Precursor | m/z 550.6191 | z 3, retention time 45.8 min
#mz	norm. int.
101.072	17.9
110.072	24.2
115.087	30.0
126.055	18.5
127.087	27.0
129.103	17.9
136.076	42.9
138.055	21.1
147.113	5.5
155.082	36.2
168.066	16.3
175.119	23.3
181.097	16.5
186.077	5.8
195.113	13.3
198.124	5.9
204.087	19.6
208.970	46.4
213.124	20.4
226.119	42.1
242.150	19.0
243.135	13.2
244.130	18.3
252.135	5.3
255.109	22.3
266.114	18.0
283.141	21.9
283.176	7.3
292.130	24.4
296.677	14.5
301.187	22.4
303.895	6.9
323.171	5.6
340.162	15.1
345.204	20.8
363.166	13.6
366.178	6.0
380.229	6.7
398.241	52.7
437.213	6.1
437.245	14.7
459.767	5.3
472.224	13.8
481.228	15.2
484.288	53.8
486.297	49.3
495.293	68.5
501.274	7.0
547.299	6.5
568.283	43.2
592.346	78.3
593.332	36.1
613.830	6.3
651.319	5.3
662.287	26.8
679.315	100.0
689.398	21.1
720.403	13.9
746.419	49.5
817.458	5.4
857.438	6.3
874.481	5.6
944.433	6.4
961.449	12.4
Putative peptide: PPQGGNQPQGPPPPPGK
Certainty: very strong, 99%
Next best: nothing close
PTMs: none | Elemental formula: C73H112N22O22 | Calculated mass: 1648.8322 Da | Precursor mass error: +2.0 ppm | Intensity explained: 43% | Order taken from the database: N6-Q7, P15-G16
Ion assignments:
147.113: y1 +K
301.187: y3 +PG
398.241: y4 +P
495.293: y5 +P
592.346: y6 +P
296.677: y6²⁺
689.398: y7 +P
345.204: y7²⁺
746.419: y8 +G
874.481: y9 +Q
195.113: b2 +PP
323.171: b3 +Q
437.213: b5 +GG
679.315: b7 +NQ
961.449: b10 +PQG
129.103: y1-H2O
283.176: y3-H2O
380.229: y4-H2O
363.166: b4-NH3
662.287: b7-NH3
651.319: a7
252.135: int GPP
283.141: int PQG
340.162: int NQP
101.072: Q immonium

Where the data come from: The sample was obtained from Homo sapiens. Sample conditions: material: stimulated saliva; extract: LysC and trypsin digest; method: nano-LC C18 reversed phase, Q Exactive HF, top12 DDA HCD. The fragments were produced by HCD.